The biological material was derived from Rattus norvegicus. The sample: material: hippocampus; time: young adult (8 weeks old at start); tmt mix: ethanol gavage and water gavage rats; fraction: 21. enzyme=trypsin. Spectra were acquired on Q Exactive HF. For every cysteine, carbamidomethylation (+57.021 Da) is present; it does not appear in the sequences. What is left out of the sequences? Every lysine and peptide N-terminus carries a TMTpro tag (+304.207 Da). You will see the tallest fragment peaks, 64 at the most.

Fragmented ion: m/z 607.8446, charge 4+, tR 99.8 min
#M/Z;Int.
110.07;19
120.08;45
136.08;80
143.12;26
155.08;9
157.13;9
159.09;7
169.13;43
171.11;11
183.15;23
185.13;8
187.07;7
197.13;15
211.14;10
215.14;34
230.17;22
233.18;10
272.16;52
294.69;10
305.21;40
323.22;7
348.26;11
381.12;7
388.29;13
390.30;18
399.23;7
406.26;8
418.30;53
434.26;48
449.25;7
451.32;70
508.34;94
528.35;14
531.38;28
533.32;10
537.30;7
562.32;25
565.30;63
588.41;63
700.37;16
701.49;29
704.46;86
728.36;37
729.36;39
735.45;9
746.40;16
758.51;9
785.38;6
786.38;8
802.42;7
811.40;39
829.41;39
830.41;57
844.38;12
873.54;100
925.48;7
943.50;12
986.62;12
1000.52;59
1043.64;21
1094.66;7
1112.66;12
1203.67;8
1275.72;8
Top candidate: ILGLGDLGCYGMGIPVGK
Posterior probability: 0.99
Alternatives: none found
Modified residues: only the fixed ones; Elemental formula: C97[13C]14H184N22[15N]4O29S2; Theoretical neutral mass: 2427.3515 Da; Error: -0.9 ppm; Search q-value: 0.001; Observed mass: 2427.349 Da; Order not shown by the fragments: Y10-I14, P15-V16
Assignments:
ion	m/z
b6	873.54
y2	508.34
y4	704.46
Imm-Y	136.08
y1	451.32
b3	588.41
b1	418.30
tag ion	305.21
b4	701.49
b2	531.38
b8	1043.64
a1	390.30
b7	986.62
b5	758.51
b9	1203.67
int(GCY)	381.12
int(LGDL)	399.23